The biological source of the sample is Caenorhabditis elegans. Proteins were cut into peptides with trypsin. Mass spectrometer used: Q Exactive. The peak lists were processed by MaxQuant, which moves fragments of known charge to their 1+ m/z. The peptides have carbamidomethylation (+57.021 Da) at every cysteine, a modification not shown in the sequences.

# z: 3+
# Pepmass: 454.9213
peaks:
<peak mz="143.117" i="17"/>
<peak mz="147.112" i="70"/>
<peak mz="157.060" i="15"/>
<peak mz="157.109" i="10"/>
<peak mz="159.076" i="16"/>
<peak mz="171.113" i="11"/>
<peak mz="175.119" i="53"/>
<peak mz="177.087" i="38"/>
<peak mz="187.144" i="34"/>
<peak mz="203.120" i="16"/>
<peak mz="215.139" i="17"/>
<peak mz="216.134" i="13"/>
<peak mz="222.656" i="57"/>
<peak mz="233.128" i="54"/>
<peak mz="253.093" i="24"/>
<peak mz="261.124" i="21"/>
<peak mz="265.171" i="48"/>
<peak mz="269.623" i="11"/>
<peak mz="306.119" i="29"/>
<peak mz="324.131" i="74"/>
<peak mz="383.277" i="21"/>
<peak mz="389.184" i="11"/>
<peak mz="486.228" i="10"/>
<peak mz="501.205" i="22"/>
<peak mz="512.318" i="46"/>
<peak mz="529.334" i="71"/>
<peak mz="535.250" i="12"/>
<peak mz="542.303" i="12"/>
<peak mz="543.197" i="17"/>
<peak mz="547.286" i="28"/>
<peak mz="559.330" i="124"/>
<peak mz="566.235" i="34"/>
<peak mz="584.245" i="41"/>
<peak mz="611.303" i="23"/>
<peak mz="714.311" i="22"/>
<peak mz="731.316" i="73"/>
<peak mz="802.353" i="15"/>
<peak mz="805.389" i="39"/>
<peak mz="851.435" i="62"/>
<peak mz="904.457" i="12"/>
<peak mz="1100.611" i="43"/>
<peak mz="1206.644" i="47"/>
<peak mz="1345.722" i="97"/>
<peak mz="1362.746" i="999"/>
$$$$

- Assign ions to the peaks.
  parent	1362.75
y4	559.33
y6	851.44
y3++	222.66
y1	175.12
y9	1206.64
b4	512.32
y8++	547.29
b3	383.28
y4-NH3	542.30
y1-H2O	157.11

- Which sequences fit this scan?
  RIIEYEDRLR
Confidence: almost certain

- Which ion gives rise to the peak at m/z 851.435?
  m/z 851.435 = y6; the last 6 residues (YEDRLR), charge 1+.

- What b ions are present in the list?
  b3 and b4.